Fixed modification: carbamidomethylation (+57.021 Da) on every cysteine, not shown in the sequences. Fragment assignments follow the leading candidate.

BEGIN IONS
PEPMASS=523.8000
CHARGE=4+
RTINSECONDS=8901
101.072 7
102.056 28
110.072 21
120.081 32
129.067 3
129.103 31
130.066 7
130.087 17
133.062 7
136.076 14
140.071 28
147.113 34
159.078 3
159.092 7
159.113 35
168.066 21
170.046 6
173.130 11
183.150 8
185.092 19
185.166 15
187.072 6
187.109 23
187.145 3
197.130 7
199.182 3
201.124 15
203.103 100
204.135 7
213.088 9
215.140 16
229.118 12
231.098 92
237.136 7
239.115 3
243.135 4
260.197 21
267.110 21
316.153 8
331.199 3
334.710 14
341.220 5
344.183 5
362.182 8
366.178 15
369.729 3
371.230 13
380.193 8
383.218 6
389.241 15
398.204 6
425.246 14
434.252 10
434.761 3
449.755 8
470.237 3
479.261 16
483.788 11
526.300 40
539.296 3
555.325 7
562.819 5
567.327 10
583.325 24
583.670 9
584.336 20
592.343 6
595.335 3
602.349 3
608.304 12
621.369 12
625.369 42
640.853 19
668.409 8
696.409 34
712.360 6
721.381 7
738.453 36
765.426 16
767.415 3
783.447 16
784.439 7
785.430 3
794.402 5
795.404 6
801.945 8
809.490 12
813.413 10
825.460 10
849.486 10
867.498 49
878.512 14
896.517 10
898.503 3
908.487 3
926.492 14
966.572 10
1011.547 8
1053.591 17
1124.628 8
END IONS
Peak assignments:
ion	m/z
imm(E)	102.06
imm(H)	110.07
y1-H2O	129.10
y1-NH3	130.09
y1	147.11
SV-CO internal	159.11
LS-CO internal	173.13
SV internal	187.11
TL-CO internal	187.15
TL-H2O internal	197.13
LS internal	201.12
a2	203.10
b2-H2O	213.09
TL internal	215.14
VE internal	229.12
b2	231.10
VH internal	237.14
HE-CO internal	239.12
EL internal	243.14
y2	260.20
HE internal	267.11
SVE internal	316.15
b3	344.18
HEL-H2O internal	362.18
VHE internal	366.18
y6^2	369.73
y3-H2O	371.23
HEL internal	380.19
y3	389.24
b7-H2O^2	398.20
y7-H2O^2	425.25
y7^2	434.25
PRDT internal	470.24
EIVH internal	479.26
y8^2	483.79
y4	526.30
PRDTL internal	583.33
y15^3	583.67
y16^3	621.37
y5	625.37
PRDTLL internal	696.41
b6	712.36
y6	738.45
b7-H2O	795.40
b7	813.41
y7-H2O	849.49
y7	867.50
a8	898.50
b8-H2O	908.49
b8	926.49
y8	966.57
y9	1053.59
First choice: TELPRDTLLSVEIVHELK
Est. probability: 99%
Calculated mass: 2091.1576 Da | Error: +6.4 ppm | Species: Homo sapiens | Neutral mass: 2091.171 Da | Residues the ladder does not order: T1-E2, P4-D6

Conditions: Sample: Homo sapiens. Conditions of this sample: method: Q Exactive, LC-MS/MS. Proteins were digested with trypsin. Frag. method: HCD.